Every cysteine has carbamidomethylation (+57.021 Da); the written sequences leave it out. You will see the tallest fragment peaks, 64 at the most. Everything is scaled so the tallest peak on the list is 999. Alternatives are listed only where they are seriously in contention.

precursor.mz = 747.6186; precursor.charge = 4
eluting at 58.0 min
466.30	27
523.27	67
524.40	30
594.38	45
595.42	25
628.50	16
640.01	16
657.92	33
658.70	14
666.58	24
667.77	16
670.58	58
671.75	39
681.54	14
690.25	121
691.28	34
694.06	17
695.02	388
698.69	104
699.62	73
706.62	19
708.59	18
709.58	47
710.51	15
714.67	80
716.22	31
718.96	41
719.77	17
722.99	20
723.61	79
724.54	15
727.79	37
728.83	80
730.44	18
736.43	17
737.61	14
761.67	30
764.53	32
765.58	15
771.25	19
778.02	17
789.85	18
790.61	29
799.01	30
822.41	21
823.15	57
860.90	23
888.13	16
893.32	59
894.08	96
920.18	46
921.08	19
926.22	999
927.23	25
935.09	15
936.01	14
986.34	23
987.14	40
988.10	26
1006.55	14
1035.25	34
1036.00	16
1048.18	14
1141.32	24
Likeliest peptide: VIPVHSSHSAPIRPS[Phospho]YSAQEGLAGYQR
Estimated confidence: weak, 45%
Other contenders: VIPVHSSHSAPIRPSYS[Phospho]AQEGLAGYQR [very weak, 20%]; VIPVHSSHS[Phospho]APIRPSYSAQEGLAGYQR [very weak, 10%]; VIPVHSSHSAPIRPSY[Phospho]SAQEGLAGYQR [very weak, 10%]; anything else [very weak, 15%]
Same sequence; the site is what is uncertain.
Measured neutral mass: 2986.445 Da
Matched peaks (first sequence): 466.30 y3, 523.27 y4, 524.40 y4 iso1, 594.38 y5, 690.25 y6-NH3, 691.28 y6-NH3 iso1, 728.83 b21-H3PO4+++, 764.53 y7, 765.58 y7 iso1, 926.22 y25+++, 987.14 y17++, 1141.32 b21++

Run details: The sample was obtained from Mus musculus. Proteins were digested with trypsin. Dissociation method: CID. Low-resolution MS/MS; allow 0.5 m/z on fragment masses.